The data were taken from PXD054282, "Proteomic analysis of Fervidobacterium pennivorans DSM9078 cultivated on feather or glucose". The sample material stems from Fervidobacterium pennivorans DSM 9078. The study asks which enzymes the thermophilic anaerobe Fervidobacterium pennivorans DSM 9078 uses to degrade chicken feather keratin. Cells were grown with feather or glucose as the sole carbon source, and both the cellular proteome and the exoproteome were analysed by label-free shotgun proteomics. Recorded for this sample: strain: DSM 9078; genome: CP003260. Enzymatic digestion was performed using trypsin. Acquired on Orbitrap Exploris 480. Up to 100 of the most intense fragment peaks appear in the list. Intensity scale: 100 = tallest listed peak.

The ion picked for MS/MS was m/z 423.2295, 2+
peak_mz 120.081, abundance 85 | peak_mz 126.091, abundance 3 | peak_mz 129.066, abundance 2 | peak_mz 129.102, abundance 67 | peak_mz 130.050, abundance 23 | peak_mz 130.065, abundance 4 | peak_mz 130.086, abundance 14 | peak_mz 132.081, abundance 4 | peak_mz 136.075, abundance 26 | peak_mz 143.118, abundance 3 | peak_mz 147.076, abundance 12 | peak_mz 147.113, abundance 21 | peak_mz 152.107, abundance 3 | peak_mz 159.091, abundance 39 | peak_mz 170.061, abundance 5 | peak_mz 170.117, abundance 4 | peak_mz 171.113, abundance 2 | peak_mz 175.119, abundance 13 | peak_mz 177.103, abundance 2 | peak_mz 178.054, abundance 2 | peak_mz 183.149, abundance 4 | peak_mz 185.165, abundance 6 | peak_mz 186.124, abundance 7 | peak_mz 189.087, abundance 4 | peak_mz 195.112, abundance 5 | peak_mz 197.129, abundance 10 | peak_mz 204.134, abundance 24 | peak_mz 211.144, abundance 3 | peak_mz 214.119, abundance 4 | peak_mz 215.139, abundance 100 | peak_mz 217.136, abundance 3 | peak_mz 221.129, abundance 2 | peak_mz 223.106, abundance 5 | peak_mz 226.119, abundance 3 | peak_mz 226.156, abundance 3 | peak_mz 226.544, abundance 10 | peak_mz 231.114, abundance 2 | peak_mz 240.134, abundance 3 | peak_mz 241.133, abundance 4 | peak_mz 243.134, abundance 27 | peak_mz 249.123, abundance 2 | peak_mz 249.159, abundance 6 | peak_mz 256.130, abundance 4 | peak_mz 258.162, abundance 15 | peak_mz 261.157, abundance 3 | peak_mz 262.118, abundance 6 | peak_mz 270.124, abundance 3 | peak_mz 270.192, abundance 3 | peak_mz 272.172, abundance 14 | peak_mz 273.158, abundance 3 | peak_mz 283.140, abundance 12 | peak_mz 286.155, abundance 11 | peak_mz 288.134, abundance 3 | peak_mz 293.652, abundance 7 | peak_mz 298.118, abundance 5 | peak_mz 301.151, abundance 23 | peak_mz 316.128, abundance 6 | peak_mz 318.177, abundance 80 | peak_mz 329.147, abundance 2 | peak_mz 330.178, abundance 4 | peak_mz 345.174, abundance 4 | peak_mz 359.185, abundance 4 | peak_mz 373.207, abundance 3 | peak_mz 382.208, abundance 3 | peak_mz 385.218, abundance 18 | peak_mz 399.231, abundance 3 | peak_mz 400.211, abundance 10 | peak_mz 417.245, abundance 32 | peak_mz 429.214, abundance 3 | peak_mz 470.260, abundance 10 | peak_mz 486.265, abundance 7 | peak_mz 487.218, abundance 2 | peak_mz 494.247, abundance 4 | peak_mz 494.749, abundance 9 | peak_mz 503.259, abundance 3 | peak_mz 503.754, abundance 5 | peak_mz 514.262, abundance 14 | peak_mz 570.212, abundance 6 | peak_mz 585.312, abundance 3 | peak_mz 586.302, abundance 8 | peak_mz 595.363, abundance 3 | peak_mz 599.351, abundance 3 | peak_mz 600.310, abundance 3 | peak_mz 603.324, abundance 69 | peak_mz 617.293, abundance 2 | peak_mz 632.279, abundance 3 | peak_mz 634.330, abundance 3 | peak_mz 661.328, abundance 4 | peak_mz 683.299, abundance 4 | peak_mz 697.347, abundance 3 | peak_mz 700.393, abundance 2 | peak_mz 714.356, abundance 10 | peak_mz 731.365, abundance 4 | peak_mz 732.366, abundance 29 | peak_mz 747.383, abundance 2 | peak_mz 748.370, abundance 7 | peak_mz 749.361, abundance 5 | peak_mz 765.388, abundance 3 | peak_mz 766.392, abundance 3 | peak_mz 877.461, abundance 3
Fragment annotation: 147.113 (y(1) +K), 204.134 (y(2) +G), 318.177 (y(3) +N), 417.245 (y(4) +V), 603.324 (y(5) +W), 732.366 (y(6) +E), 243.134 (b(2) +LE), 429.214 (b(3) +W), 129.102 (y(1)-H2O), 130.086 (y(1)-NH3), 186.124 (y(2)-H2O), 301.151 (y(3)-NH3), 586.302 (y(5)-NH3), 293.652 (y(5)-NH3++), 714.356 (y(6)-H2O), 215.139 (a(2)), 214.119 (VN internal), 258.162 (WV-CO internal), 286.155 (WV internal), 288.134 (EW-CO internal), 298.118 (EW-H2O internal), 316.128 (EW internal), 159.091 (imm W)
Leading candidate: LEWVNGK
Probability: 99%
Mods: none | Formula: C39H60N10O11 | Intensity explained: 55% | Cleavages seen: 6 of 6 | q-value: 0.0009 | Order not fixed by the main ion series: none